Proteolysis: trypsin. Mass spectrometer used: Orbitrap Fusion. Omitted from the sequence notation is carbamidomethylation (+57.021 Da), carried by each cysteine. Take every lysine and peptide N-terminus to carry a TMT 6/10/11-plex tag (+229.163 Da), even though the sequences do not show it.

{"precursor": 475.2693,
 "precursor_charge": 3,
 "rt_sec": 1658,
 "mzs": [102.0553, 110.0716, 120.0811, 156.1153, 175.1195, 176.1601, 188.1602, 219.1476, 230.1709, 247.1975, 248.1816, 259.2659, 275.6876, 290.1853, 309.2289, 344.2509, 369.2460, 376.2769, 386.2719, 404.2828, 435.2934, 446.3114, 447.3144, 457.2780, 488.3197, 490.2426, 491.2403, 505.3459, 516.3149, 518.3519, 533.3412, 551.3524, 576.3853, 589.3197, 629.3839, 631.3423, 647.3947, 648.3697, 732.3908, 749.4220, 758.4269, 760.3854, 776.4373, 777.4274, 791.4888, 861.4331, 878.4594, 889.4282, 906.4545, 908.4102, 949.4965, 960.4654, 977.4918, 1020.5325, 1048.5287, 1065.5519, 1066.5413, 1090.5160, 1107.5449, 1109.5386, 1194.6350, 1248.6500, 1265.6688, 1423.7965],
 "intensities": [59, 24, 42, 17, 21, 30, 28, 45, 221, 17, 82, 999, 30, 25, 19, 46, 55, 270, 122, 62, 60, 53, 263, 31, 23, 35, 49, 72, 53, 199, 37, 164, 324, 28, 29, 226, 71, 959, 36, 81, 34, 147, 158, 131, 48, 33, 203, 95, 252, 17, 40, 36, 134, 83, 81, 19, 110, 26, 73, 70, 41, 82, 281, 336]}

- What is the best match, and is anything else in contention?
  RFN[Deamidated]EEAAK
Conf.: very strong

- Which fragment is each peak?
  376.2769	y1 +K
447.3144	y2 +A
518.3519	y3 +A
647.3947	y4 +E
776.4373	y5 +E
386.2719	b1 +R
533.3412	b2 +F
648.3697	b3 +N[Deamidated]
906.4545	b5 +EE
977.4918	b6 +A
1048.5287	b7 +A
629.3839	y4-H2O
758.4269	y5-H2O
1020.5325	y7-H2O
516.3149	b2-NH3
631.3423	b3-NH3
760.3854	b4-NH3
889.4282	b5-NH3
960.4654	b6-NH3
505.3459	a2
878.4594	a5
949.4965	a6
1423.7965	p
102.0553	Imm-E
120.0811	Imm-F
230.1709	intact tag

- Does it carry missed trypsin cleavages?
  Cleavage was missed after R1, for a total of 1.

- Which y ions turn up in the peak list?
  y1, y2, y3, y4 and y5.

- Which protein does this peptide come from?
  Thiol peroxidase (tpx, P80864), residues 66 to 73.